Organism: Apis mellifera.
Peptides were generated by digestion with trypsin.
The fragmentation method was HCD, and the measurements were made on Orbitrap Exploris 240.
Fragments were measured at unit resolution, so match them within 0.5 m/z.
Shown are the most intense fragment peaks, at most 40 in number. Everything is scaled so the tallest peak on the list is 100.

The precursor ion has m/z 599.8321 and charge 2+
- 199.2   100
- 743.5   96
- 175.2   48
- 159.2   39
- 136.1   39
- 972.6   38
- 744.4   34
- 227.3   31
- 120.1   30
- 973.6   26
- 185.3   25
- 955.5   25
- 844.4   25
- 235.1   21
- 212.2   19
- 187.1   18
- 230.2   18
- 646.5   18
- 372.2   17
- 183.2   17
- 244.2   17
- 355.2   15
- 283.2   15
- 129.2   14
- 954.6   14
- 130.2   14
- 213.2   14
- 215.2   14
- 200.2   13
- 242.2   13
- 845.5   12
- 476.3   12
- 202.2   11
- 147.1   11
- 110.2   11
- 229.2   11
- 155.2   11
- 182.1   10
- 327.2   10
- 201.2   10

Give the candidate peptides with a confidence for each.
* IIQTPGLWDR, probability 99%

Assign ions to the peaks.
a2 = 199.2, y6 = 743.5, y1 = 175.2, immonium W = 159.2, y8 = 972.6, y6 iso1 = 744.4, b2 = 227.3, y8 iso1 = 973.6, y8-NH3 = 955.5, y7 = 844.4, y5 = 646.5, y6(2+) = 372.2, b3 = 355.2, y8-H2O = 954.6, y7 iso1 = 845.5, y3 = 476.3, a3 = 327.2

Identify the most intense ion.
m/z 199.2, ion a2, the first 2 residues (II), charge 1+, minus CO.

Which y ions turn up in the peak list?
y1, y3, y5, y6, y7 and y8.

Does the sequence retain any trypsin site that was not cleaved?
No missed sites.